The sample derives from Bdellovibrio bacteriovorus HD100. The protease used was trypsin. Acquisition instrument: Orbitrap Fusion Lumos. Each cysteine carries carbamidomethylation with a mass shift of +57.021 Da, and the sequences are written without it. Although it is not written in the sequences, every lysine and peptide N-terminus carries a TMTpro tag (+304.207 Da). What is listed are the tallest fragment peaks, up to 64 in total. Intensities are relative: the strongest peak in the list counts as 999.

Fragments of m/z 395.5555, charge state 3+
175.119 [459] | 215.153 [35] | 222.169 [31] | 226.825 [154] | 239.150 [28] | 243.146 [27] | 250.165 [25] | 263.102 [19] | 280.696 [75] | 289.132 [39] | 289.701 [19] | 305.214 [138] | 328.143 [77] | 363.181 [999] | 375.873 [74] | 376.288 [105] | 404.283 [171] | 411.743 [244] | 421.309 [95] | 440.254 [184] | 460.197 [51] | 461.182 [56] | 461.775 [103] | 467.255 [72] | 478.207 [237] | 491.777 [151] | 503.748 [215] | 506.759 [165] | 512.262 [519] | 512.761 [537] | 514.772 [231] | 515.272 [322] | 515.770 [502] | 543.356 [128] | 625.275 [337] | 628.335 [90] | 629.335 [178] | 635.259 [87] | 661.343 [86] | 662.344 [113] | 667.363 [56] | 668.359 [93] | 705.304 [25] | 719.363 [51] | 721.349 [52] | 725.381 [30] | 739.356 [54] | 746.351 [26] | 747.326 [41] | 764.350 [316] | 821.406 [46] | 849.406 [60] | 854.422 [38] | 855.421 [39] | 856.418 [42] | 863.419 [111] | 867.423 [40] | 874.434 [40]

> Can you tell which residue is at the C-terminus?
The residue is arginine (R).

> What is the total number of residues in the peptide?
Its length is 7 residues.

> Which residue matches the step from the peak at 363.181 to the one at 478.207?
Between the peaks lies a gap of 115.026, matching aspartate (D), for which the residue mass is 115.027.

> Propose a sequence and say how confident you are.
1. VRFDGMR | 99%

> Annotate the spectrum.
175.119 is y_1 | 363.181 is y_3 | 478.207 is y_4 | 625.275 is y_5 | 404.283 is b_1 | 280.696 is b_2++ | 411.743 is b_4++ | 440.254 is b_5++ | 289.132 is y_2-NH3 | 460.197 is y_4-H2O | 461.182 is y_4-NH3 | 764.350 is y_6-NH3 | 543.356 is b_2-NH3 | 376.288 is a_1 | 263.102 is internal FD | 305.214 is whole tag